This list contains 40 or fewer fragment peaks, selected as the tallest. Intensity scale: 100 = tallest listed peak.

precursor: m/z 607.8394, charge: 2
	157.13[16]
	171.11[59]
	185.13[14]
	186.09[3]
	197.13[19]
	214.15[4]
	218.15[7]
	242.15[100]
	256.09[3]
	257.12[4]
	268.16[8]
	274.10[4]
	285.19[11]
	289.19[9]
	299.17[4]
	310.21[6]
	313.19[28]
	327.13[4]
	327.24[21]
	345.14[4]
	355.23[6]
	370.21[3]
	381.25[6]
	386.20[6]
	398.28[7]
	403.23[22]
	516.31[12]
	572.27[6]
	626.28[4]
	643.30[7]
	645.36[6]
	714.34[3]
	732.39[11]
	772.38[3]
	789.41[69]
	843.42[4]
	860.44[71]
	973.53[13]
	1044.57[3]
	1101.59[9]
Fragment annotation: 218.15: y2 +AK, 289.19: y3 +A, 403.23: y4 +N, 516.31: y5 +I, 645.36: y6 +E, 732.39: y7 +S, 789.41: y8 +G, 860.44: y9 +A, 973.53: y10 +L, 1044.57: y11 +A, 1101.59: y12 +G, 171.11: b2 +LG, 242.15: b3 +A, 355.23: b4 +L, 386.20: y4-NH3, 772.38: y8-NH3, 843.42: y9-NH3, 214.15: a3, 327.24: a4, 157.13: internal-AL-CO, 185.13: internal-AL, 186.09: internal-NA, 256.09: internal-GSE-H2O, 257.12: internal-NAA, 274.10: internal-GSE, 299.17: internal-INA, 313.19: internal-GALA, 345.14: internal-AGSE, 370.21: internal-INAA
First choice: LGALAGSEINAAK
P(correct): 99%
Modified residues: none; Elemental formula: C52H91N15O18; Monoisotopic mass: 1213.6667 Da; Bond coverage: 11 of 12; From protein: Tyrosine--tRNA ligase (tyrS, Q5LQK5); Position in protein: 289-301; Order taken from the database: A12-K13

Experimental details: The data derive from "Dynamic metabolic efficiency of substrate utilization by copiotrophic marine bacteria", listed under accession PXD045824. The study's record names Alteromonas macleodii and Ruegeria pomeroyi DSS-3. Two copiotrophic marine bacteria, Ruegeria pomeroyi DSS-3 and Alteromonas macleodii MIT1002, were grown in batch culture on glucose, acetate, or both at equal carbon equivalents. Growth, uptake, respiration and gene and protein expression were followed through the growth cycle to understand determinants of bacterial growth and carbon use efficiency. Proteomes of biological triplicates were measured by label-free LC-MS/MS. Digestion enzyme: trypsin. The mass spectrometer used for acquisition was Orbitrap Fusion.